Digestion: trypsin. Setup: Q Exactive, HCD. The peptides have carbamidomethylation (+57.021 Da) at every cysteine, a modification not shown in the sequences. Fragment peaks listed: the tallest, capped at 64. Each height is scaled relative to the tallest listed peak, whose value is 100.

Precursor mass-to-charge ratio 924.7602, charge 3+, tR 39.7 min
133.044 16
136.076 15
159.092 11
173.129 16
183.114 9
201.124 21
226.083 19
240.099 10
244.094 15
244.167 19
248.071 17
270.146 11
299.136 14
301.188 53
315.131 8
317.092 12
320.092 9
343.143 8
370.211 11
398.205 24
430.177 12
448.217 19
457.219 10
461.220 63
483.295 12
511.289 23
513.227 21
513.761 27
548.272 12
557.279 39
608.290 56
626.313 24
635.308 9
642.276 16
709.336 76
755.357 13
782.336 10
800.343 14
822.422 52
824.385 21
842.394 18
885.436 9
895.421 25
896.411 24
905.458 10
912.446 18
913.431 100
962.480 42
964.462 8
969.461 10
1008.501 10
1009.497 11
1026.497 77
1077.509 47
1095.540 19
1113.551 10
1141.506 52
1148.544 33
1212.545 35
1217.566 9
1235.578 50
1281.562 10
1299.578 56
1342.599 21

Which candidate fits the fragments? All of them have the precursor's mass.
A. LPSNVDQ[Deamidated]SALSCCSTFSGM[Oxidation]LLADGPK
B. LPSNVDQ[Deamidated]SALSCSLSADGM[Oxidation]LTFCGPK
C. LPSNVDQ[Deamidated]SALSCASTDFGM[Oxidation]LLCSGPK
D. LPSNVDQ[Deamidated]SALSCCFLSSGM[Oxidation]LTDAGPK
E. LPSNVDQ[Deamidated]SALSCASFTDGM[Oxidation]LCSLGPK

B, i.e. LPSNVDQ[Deamidated]SALSCSLSADGM[Oxidation]LTFCGPK. b and y ions matched in the spectrum: 10 for A, 17 for B, 10 for C, 10 for D and 10 for E.

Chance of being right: 0.95
Marked peaks:
* 133.044 = imm(C(cam))
* 173.129 = LS-CO internal
* 183.114 = LS-H2O internal
* 201.124 = LS internal
* 244.094 = ADG internal
* 244.167 = y2+
* 248.071 = SC internal
* 299.136 = PSN internal
* 301.188 = y3+
* 320.092 = DGM[Oxidation] internal
* 398.205 = PSNV internal
* 461.220 = y4+
* 483.295 = a5+
* 511.289 = b5+
* 608.290 = y5+
* 626.313 = b6+
* 642.276 = PSNVDQ[Deamidated] internal
* 709.336 = y6+
* 755.357 = b7+
* 822.422 = y7+
* 824.385 = b8-H2O+
* 842.394 = b8+
* 885.436 = a9+
* 895.421 = b9-H2O+
* 896.411 = b9-NH3+
* 905.458 = y8-CH4SO+
* 913.431 = b9+
* 962.480 = y9-CH4SO+
* 969.461 = y8+
* 1008.501 = b10-H2O+
* 1009.497 = b10-NH3+
* 1077.509 = y10-CH4SO+
* 1095.540 = b11-H2O+
* 1113.551 = b11+
* 1141.506 = y10+
* 1148.544 = y11-CH4SO+
* 1212.545 = y11+
* 1235.578 = y12-CH4SO+
* 1281.562 = y24++
* 1299.578 = y12+
* 1342.599 = b13-H2O+